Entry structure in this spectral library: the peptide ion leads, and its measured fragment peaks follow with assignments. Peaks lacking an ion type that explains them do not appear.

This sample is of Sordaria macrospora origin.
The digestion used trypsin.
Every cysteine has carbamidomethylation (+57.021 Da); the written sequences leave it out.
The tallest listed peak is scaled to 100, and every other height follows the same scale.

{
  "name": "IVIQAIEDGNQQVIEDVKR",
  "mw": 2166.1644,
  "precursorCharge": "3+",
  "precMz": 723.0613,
  "msms": {"185.1641": [100.0, "a2"], "213.1591": [96.9, "b2"], "759.4346": [94.2, "y6"], "858.5029": [68.0, "y7"], "646.3523": [62.5, "y5"], "857.4395": [61.6, "y15²⁺"], "313.1857": [46.0, "int(IQA)"], "986.5635": [45.8, "y8"], "242.1488": [45.8, "int(IQ)"], "1285.6853": [36.0, "y11"], "912.9546": [33.3, "y16-NH3²⁺"], "765.3783": [29.5, "y13²⁺"], "821.9205": [29.2, "y14²⁺"], "1400.7061": [29.1, "y12"], "402.2817": [28.5, "y3"], "978.0123": [27.8, "y17²⁺"], "175.1183": [25.5, "y1"], "517.3071": [24.4, "y4"], "643.3443": [19.9, "y11²⁺"], "912.4630": [18.4, "y16-H2O²⁺"], "1114.6183": [18.0, "y9"], "921.4700": [17.9, "y16²⁺"], "525.3383": [16.7, "b5"], "700.8591": [15.5, "y12²⁺"], "412.2554": [12.5, "int(VIQA)"], "326.2424": [12.0, "b3"], "303.2122": [11.4, "y2"], "1228.6602": [11.4, "y10"], "848.9282": [10.7, "y15-NH3²⁺"], "200.1389": [10.6, "int(QV-CO)"], "341.2180": [10.4, "int(VIQ)"], "225.1222": [9.3, "int(IE-H2O)"], "157.1332": [8.7, "int(AI-CO)"], "200.1029": [8.5, "int(QA)"], "185.1283": [7.9, "int(AI)"], "426.2694": [7.6, "int(IQAI)"], "228.1332": [7.5, "int(QV)"], "243.1328": [7.4, "int(IE)"]}
}
Match probability: 99%

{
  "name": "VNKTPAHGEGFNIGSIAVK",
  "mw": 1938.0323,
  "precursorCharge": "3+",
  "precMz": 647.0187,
  "msms": {"574.3556": [100.0, "y6"], "1191.6464": [75.0, "y12"], "147.1101": [46.3, "y1"], "1005.5577": [43.7, "y10"], "214.1189": [32.5, "b2"], "317.2174": [30.2, "y3"], "246.1804": [28.1, "y2"], "801.4803": [26.9, "y8"], "197.0924": [22.7, "b2-NH3"], "687.4376": [22.2, "y7"], "169.0970": [21.5, "int(PA)"], "329.1816": [19.5, "int(GSIA)"], "748.8978": [16.4, "y15²⁺"], "664.8477": [16.2, "y13²⁺"], "243.1452": [15.9, "int(NK)"], "443.2597": [12.1, "b4"], "626.8036": [10.2, "b12²⁺"], "746.8708": [9.7, "b15-NH3²⁺"], "799.4140": [9.0, "y16²⁺"], "325.1846": [8.1, "b3-NH3"], "306.1571": [7.9, "int(PAH)"], "790.9100": [7.3, "y16-NH3²⁺"], "171.1131": [7.3, "int(IG)"], "740.3890": [7.0, "y15-NH3²⁺"], "342.2150": [6.3, "b3"], "430.3018": [5.7, "y4"], "344.1946": [4.3, "int(NKT)"], "363.1773": [4.0, "int(PAHG)"]}
}
Match probability: 99%

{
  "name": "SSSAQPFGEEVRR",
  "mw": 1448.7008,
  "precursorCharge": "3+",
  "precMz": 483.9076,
  "msms": {"989.5165": [100.0, "y8"], "1275.6431": [65.4, "y11"], "594.8094": [15.7, "y10²⁺"], "147.0764": [14.4, "a2"], "550.7786": [13.7, "y9-NH3²⁺"], "1362.6758": [10.2, "y12"], "175.0714": [10.1, "b2"], "175.1189": [8.0, "y1"], "550.2847": [7.3, "y9-H2O²⁺"], "892.4664": [7.3, "y7"], "244.0931": [7.2, "b3-H2O"], "559.2855": [6.6, "y9²⁺"], "102.0551": [6.4, "imm. E"], "972.4942": [5.4, "y8-NH3"], "159.0764": [4.3, "int(SA)"], "486.7474": [3.9, "y8-NH3²⁺"], "157.0606": [3.7, "b2-H2O"], "269.1244": [3.7, "int(SAQ-H2O)"], "728.3701": [3.4, "y6-NH3"], "315.1293": [3.2, "b4-H2O"], "131.0815": [3.0, "int(SA-CO)"], "373.2012": [2.9, "y6²⁺"], "1344.6709": [2.8, "y12-H2O"], "287.1345": [2.6, "int(SAQ)"], "217.1337": [2.5, "int(PF-CO)"], "875.4299": [2.5, "y7-NH3"], "629.3236": [2.2, "y11-H2O²⁺"], "200.1028": [2.0, "int(AQ)"], "120.0810": [2.0, "imm. F"], "430.2872": [1.7, "y3"], "245.1279": [1.7, "int(PF)"], "629.8154": [1.7, "y11-NH3²⁺"], "745.3944": [1.7, "y6"], "215.6480": [1.3, "y3²⁺"], "112.0868": [1.3, "imm. R-NH3"], "333.1387": [1.1, "b4"]}
}
Match probability: 99%